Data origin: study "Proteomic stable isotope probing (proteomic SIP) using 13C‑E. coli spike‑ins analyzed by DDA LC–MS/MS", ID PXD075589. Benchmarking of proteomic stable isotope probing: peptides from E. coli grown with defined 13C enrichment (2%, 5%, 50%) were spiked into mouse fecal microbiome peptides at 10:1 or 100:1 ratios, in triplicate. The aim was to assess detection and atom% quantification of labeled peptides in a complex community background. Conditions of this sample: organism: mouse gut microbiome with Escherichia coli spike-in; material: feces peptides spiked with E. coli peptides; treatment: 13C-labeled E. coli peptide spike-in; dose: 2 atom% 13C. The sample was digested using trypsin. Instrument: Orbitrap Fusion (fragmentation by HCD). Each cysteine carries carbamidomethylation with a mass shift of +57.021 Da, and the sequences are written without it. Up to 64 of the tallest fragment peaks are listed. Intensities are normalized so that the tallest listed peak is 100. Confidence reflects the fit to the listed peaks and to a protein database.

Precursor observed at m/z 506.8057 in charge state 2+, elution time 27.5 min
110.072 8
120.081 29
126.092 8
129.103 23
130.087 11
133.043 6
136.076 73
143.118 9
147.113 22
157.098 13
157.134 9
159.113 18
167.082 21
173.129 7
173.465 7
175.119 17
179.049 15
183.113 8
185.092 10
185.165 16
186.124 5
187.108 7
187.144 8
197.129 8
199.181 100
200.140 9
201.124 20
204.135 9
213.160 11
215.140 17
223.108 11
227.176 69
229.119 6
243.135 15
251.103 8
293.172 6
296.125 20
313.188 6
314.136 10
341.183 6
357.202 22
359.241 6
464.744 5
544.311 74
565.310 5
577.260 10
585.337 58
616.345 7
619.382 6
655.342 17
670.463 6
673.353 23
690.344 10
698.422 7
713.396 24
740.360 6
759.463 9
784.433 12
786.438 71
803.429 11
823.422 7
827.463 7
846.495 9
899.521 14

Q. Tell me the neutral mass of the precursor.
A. 1011.597 Da. Working: subtract the proton mass 1.00728 from the m/z, then multiply by 2.

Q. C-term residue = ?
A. K (lysine).

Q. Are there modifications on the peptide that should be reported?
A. No reportable modification.

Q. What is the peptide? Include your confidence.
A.
- ILIEPSGVGK (confidence 0.98)

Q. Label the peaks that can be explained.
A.
  129.103 y1-H2O
  130.087 y1-NH3
  147.113 y1
  186.124 y2-H2O
  187.108 y2-NH3
  199.181 a2
  204.135 y2
  227.176 b2
  296.125 int. EPS-H2O
  314.136 int. EPS
  341.183 int. PSGV
  544.311 y6
  655.342 y7-H2O
  673.353 y7
  786.438 y8
  899.521 y9